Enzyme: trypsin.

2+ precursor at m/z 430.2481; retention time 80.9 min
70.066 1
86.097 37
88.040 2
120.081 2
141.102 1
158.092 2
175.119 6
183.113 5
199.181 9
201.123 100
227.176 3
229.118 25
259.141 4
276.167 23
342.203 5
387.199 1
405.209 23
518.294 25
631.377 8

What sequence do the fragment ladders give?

In neutral form, the 2+ precursor at m/z 430.2481 has a mass of 858.482 Da.

Reading the y ions from the C-terminus, with water plus a proton (19.018) as the start:
y1 175.119: +156.101 = R
y2 276.167: +101.048 = T
y3 405.209: +129.042 = E
y4 518.294: +113.085 = L/I
y5 631.377: +113.083 = L/I
From the final y ion to the whole peptide (MH+): 228.11 = a gap consistent with D + L/I, or E + V, or M + P

b series, read from the N-terminus, beginning at a proton (1.007):
b2 229.118: +228.111 = a gap consistent with D + L/I, or E + V, or M + P
b3 342.203: +113.085 = L/I

Putting the steps together: [228.111 Da]LLETR. This is not a full sequence. Leu and Ile weigh the same, so both are written L.

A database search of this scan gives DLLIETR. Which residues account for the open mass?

- DL: calculated 228.111, observed 228.111
Total: 858.481 Da calculated, 858.482 Da from the precursor.

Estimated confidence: 99%
Assigned peaks: a2+ = 201.123; imm(L/I) = 86.097; b2+ = 229.118; y4+ = 518.294; y2+ = 276.167; y3+ = 405.209; LL-CO internal = 199.181; y5+ = 631.377; y1+ = 175.119; b3+ = 342.203; y2-NH3+ = 259.141; LL internal = 227.176; y1-NH3+ = 158.092; a1+ = 88.040; y3-H2O+ = 387.199